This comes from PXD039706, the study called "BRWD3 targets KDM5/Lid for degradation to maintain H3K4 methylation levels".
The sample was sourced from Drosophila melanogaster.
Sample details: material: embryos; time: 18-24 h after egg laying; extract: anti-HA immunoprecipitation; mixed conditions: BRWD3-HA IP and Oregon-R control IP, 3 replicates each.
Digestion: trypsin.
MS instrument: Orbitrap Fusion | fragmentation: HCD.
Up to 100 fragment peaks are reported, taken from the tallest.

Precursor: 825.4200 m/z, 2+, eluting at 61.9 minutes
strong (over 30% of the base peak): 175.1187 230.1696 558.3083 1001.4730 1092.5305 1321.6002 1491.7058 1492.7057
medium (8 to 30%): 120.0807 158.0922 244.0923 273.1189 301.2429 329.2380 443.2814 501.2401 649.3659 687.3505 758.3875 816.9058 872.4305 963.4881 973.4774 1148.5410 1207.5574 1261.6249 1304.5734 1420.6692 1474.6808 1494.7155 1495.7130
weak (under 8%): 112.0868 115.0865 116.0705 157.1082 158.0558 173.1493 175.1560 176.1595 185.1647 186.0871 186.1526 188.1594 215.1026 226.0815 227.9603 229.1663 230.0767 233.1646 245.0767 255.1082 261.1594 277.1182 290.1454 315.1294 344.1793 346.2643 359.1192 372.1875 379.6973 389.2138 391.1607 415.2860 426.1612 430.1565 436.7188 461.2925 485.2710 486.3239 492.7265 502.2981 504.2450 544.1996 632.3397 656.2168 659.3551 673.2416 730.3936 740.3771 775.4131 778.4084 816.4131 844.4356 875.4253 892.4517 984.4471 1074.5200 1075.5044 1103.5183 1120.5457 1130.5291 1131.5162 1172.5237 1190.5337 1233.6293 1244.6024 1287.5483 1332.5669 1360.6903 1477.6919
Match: (tmt)-VNDEANEFLVDR, very strong
Modified residues: a TMT 6/10/11-plex tag on the N-terminus
Monoisotopic mass: 1648.8260 Da
Precursor error: -0.3 ppm
Matched intensity: 77%
Bond coverage: 11 of 11
Stretches of unproven order: none
Peak annotations:
175.1187: y1
290.1454: y2
389.2138: y3
502.2981: y4
649.3659: y5
778.4084: y6
892.4517: y7
963.4881: y8
1092.5305: y9
1207.5574: y10
1321.6002: y11
329.2380: b1
443.2814: b2
558.3083: b3
687.3505: b4
758.3875: b5
872.4305: b6
1001.4730: b7
1148.5410: b8
1261.6249: b9
1360.6903: b10
157.1082: y1-H2O
158.0922: y1-NH3
273.1189: y2-NH3
372.1875: y3-NH3
485.2710: y4-NH3
632.3397: y5-NH3
875.4253: y7-NH3
1074.5200: y9-H2O
1075.5044: y9-NH3
1190.5337: y10-NH3
1304.5734: y11-NH3
740.3771: b5-H2O
984.4471: b7-NH3
1130.5291: b8-H2O
1131.5162: b8-NH3
1244.6024: b9-NH3
301.2429: a1
415.2860: a2
659.3551: a4
730.3936: a5
844.4356: a6
973.4774: a7
1120.5457: a8
1233.6293: a9
816.4131: prec-H2O++
816.9058: prec-NH3++
186.0871: AN internal
215.1026: VD internal
226.0815: NE-H2O internal
230.0767: ND internal
233.1646: FL-CO internal
244.0923: NE internal
245.0767: DE internal
261.1594: FL internal
277.1182: EF internal
315.1294: EAN internal
359.1192: NDE internal
391.1607: NEF internal
430.1565: NDEA internal
504.2450: NEFL internal
112.0868: immonium R-NH3
120.0807: immonium F
230.1696: whole tag